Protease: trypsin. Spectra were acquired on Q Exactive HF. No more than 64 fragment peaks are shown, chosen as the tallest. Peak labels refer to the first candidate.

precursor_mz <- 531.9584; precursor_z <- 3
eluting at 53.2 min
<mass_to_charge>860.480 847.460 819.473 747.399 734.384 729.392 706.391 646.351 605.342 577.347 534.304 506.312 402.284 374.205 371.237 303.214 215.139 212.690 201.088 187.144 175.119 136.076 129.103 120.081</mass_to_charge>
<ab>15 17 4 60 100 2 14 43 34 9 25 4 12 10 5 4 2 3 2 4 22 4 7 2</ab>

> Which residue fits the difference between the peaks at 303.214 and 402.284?
The match is valine (V): gap 99.070, residue mass 99.068.

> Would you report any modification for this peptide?
None to report.

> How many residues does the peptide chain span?
The peptide is 13 residues long.

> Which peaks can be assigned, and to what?
immonium Y 136.08, y1+ 175.12, int(IT-CO) 187.14, int(AE) 201.09, int(IT) 215.14, y2+ 303.21, b3+ 371.24, y6++ 374.21, y3+ 402.28, a4+ 506.31, b4+ 534.30, a5+ 577.35, b5+ 605.34, y5+ 646.35, a6+ 706.39, y6-H2O+ 729.39, b6+ 734.38, y6+ 747.40, a7+ 819.47, b7+ 847.46, y7+ 860.48

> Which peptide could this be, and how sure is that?
#1 RITYAELTDEVKR - 0.99

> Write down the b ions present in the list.
b3, b4, b5, b6 and b7.

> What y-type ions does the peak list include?
y1, y2, y3, y5, y6 and y7.